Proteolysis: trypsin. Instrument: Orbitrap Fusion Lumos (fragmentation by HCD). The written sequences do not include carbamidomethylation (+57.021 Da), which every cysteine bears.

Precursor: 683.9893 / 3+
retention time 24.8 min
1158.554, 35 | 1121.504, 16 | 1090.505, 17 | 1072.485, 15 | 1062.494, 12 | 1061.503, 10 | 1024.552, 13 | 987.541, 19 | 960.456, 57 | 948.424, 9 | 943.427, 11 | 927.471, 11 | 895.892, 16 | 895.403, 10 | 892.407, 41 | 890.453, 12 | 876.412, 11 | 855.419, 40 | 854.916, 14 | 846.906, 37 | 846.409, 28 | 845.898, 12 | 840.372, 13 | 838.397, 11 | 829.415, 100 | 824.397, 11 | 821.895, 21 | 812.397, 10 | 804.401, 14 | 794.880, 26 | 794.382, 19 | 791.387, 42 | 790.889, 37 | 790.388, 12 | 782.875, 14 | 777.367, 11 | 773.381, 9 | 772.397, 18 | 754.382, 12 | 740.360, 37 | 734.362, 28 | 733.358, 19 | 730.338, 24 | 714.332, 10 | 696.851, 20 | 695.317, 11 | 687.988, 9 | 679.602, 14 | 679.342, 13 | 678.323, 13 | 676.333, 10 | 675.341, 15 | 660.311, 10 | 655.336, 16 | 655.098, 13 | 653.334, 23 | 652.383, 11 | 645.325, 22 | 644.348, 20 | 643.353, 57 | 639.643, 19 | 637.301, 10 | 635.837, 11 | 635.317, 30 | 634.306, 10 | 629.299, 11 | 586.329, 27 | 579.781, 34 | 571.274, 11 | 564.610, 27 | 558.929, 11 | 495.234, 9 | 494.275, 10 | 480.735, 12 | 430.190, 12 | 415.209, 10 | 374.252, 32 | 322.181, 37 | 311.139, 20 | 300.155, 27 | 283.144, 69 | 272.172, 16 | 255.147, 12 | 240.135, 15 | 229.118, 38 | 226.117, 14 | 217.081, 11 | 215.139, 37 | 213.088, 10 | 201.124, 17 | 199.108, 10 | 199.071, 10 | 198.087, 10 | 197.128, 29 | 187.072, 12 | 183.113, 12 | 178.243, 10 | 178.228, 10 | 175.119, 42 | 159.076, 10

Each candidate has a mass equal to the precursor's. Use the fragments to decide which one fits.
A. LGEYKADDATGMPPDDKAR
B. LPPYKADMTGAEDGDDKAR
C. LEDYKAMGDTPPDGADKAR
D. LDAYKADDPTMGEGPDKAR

Candidate D.

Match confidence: 99%
Annotation: {"175.12": "y1", "374.25": "y3", "586.33": "y5", "643.35": "y6", "322.18": "y6^2", "772.40": "y7", "829.42": "y8", "415.21": "y8^2", "960.46": "y9", "480.74": "y9^2", "1061.50": "y10", "1158.55": "y11", "579.78": "y11^2", "637.30": "y12^2", "730.34": "y14^2", "794.38": "y15^2", "229.12": "b2", "300.16": "b3", "777.37": "b7", "892.41": "b8", "495.23": "b9^2", "1090.51": "b10", "754.38": "y7-H2O", "812.40": "y8-NH3", "943.43": "y9-NH3", "571.27": "y11-NH3^2", "644.35": "b6-H2O", "645.33": "b6-NH3", "1072.49": "b10-H2O", "201.12": "a2", "678.32": "prec-NH3^3", "159.08": "internal DA-CO", "187.07": "internal DA", "199.11": "internal PT", "213.09": "internal DP", "430.19": "internal KADD", "794.88": "y15^2 M+1"}